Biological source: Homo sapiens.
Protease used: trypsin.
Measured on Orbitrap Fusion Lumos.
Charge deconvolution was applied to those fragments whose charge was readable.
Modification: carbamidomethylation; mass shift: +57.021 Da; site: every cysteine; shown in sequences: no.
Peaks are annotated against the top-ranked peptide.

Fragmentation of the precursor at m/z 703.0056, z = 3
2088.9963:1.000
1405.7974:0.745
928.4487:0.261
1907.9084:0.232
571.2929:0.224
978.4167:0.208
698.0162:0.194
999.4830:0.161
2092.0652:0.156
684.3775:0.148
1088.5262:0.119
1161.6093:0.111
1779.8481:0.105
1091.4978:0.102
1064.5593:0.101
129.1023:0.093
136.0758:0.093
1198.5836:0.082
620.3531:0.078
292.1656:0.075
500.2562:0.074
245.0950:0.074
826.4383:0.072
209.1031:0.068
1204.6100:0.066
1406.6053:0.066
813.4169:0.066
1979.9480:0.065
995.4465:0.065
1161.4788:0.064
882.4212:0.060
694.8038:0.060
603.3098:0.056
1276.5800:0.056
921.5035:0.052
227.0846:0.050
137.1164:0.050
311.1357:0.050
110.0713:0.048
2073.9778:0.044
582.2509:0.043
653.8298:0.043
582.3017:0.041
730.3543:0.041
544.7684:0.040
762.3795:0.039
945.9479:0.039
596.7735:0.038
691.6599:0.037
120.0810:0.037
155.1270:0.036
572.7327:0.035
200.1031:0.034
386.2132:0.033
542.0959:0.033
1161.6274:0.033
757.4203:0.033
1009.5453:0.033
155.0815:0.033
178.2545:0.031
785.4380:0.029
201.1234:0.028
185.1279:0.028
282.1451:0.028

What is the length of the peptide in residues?
The peptide has 19 residues.

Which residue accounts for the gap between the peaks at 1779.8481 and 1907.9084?
That is a gap of 128.0603, so it matches glutamine (Q) (residue mass 128.0586).

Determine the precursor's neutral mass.
With 1.00728 as the proton mass, (m/z − 1.00728) × 3 = 2105.995 Da.

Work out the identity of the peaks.
y1 = 155.1270, y4 = 386.2132, y5 = 500.2562, y6 = 571.2929, y7 = 684.3775, y8 = 813.4169, y9 = 928.4487, y10 = 999.4830, y16 = 1779.8481, y17 = 1907.9084, b2 = 200.1031, b8 = 995.4465, y1-H2O = 137.1164, y17-NH3 2+ = 945.9479, b3-NH3 = 311.1357, b8-NH3 = 978.4167, b9-NH3 = 1091.4978, b11-H2O = 1276.5800, b12-NH3 = 1406.6053

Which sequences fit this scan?
QAQQER(+10.01)DELADEIANSSGK(+8.01)
Estimated probability: 99%